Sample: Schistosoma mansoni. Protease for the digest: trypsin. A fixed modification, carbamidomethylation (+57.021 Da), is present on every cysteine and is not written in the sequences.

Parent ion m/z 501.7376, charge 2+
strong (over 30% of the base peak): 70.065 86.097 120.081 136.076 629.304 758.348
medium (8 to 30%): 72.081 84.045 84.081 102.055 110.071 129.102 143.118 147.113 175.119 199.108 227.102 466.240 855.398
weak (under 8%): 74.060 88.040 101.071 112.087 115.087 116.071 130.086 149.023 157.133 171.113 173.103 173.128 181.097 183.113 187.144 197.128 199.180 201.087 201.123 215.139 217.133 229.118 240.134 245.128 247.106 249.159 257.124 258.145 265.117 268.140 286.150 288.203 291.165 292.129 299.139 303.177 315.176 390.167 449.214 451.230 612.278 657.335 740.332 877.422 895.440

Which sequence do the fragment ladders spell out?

The uncharged mass of the precursor at m/z 501.7376 (2+) is 1001.461 Da.

y-ion ladder, read starting at the C-terminus, from H2O plus a proton (19.018):
y1 175.119: +156.101 = R
y2 303.177: +128.058 = Q
y3 466.240: +163.063 = Y
y4 629.304: +163.064 = Y
y5 758.348: +129.044 = E
y6 855.398: +97.050 = P
From the last y ion up to MH+: 147.07 = F

Record: peptide FPEYYQR, matched; mass 1001.461 Da, calculated.

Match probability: 0.99
Peak assignments: immonium P (70.065) | immonium E-H2O (84.045) | immonium Q (101.071) | immonium E (102.055) | immonium R-NH3 (112.087) | immonium F (120.081) | immonium Y (136.076) | y1 (175.119) | int(PE-CO) (199.108) | a2 (217.133) | int(PE) (227.102) | b2 (245.128) | y2-NH3 (286.150) | int(YQ) (292.129) | y2 (303.177) | int(PEY) (390.167) | y3-NH3 (449.214) | y3 (466.240) | y4-NH3 (612.278) | y4 (629.304) | y5-H2O (740.332) | y5 (758.348) | y6 (855.398)